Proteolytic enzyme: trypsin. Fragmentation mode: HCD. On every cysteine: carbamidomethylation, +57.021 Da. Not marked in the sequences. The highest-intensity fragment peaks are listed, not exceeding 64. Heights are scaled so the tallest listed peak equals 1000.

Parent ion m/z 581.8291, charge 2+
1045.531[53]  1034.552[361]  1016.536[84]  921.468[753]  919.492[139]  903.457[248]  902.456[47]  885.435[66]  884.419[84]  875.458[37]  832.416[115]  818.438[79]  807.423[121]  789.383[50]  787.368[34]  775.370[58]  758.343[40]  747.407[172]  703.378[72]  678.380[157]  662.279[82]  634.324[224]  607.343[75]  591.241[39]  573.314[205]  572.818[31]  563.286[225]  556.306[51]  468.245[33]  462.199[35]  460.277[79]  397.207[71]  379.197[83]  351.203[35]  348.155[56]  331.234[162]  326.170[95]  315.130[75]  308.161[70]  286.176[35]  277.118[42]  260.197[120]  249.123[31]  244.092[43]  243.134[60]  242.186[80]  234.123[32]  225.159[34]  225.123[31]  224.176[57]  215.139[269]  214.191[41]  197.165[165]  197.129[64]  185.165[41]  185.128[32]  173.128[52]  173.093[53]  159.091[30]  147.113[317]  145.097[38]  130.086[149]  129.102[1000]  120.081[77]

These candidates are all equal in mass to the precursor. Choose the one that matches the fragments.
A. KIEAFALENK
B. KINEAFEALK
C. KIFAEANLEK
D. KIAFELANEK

Selected: B, KINEAFEALK. Matched b and y ions per candidate: 5 for A, 15 for B, 5 for C and 5 for D.

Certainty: 99%
Interpreted peaks: 147.113 (y1) | 260.197 (y2) | 331.234 (y3) | 460.277 (y4) | 607.343 (y5) | 678.380 (y6) | 807.423 (y7) | 921.468 (y8) | 1034.552 (y9) | 242.186 (b2) | 556.306 (b5) | 703.378 (b6) | 832.416 (b7) | 903.457 (b8) | 1016.536 (b9) | 129.102 (y1-H2O) | 130.086 (y1-NH3) | 224.176 (b2-H2O) | 225.159 (b2-NH3) | 468.245 (b4-NH3) | 214.191 (a2) | 875.458 (a8) | 572.818 (p-H2O²⁺) | 573.314 (p-NH3²⁺) | 185.128 (int AL) | 244.092 (int NE) | 249.123 (int FE-CO) | 277.118 (int FE) | 315.130 (int NEA) | 348.155 (int EAF) | 462.199 (int NEAF) | 120.081 (imm. F)